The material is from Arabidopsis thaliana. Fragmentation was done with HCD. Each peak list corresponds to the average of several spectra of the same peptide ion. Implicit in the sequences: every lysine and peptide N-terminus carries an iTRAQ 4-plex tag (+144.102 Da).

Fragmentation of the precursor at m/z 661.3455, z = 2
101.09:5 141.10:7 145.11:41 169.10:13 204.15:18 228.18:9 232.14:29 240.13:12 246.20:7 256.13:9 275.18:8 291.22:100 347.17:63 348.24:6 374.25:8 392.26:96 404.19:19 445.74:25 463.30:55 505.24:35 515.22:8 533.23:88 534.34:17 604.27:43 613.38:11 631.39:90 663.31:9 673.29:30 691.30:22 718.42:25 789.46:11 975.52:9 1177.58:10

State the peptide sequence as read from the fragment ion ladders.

The neutral mass is 1320.676 Da for the 2+ precursor at m/z 661.3455.

The y series goes from the C-terminus, and its starting value is water plus a proton (19.018):
y1 291.22: +272.20 = K(+144.10)
y2 392.26: +101.04 = T
y3 463.30: +71.04 = A
y4 534.34: +71.04 = A
y5 631.39: +97.05 = P
y6 718.42: +87.03 = S
y7 789.46: +71.04 = A
y? 975.52: +186.06 = a mass that would fit W, or A + D, or E + G
From the last y ion to the whole peptide (MH+): 346.16 = a mass that would fit A + M, or C + V, or D + S, after taking off the terminal +144.10

In the b series, reading runs from the N-terminus and begins at a proton (1.007):
b1 232.14: +231.13 = S with the terminal +144.10
b2 347.17: +115.03 = D
b3 404.19: +57.02 = G
b4 533.23: +129.04 = E
b5 604.27: +71.04 = A
b6 691.30: +87.03 = S

Sequence matched: SDGEASPAATK (theoretical mass 1320.676 Da).

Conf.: very strong
Fragment assignments:
m/z 291.22: y1+
m/z 392.26: y2+
m/z 463.30: y3+
m/z 534.34: y4+
m/z 631.39: y5+
m/z 718.42: y6+
m/z 789.46: y7+
m/z 975.52: y9+
m/z 232.14: b1+
m/z 347.17: b2+
m/z 404.19: b3+
m/z 533.23: b4+
m/z 604.27: b5+
m/z 691.30: b6+
m/z 374.25: y2-H2O+
m/z 613.38: y5-H2O+
m/z 515.22: b4-H2O+
m/z 673.29: b6-H2O+
m/z 204.15: a1+
m/z 505.24: a4+
m/z 663.31: a6+
m/z 141.10: internal PA-CO
m/z 169.10: internal PA
m/z 240.13: internal PAA
m/z 256.13: internal ASP
m/z 145.11: intact tag